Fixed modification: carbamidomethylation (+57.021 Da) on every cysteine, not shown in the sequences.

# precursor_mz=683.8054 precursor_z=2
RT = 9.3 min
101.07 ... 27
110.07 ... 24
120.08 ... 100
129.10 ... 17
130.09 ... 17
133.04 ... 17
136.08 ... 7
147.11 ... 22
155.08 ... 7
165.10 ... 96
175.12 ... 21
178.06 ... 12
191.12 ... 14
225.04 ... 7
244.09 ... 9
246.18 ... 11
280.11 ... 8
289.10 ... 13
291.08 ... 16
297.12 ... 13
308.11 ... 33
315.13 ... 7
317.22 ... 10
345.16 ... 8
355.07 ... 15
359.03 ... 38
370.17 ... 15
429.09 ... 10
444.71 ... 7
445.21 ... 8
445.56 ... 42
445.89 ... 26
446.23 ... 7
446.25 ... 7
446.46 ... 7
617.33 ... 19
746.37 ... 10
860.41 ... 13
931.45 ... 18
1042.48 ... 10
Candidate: FCQANEGNEAVK
Assignment confidence: very strong
PTMs: only the fixed ones | Molecular formula: C56H87N17O21S | Precursor error: -1.5 ppm | Backbone bonds with an ion: 8 of 11
Marked peaks: imm(Q) = 101.07 | imm(F) = 120.08 | y1-H2O = 129.10 | y1-NH3 = 130.09 | imm(C(cam)) = 133.04 | y1 = 147.11 | y2 = 246.18 | a2 = 280.11 | internal-ANE-H2O = 297.12 | b2 = 308.11 | internal-ANE = 315.13 | y3 = 317.22 | y6 = 617.33 | y7 = 746.37 | y8 = 860.41 | y9 = 931.45 | y10-NH3 = 1042.48

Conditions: Enzymatic digestion was performed using trypsin. The instrument was Q Exactive, and the fragmentation method was HCD.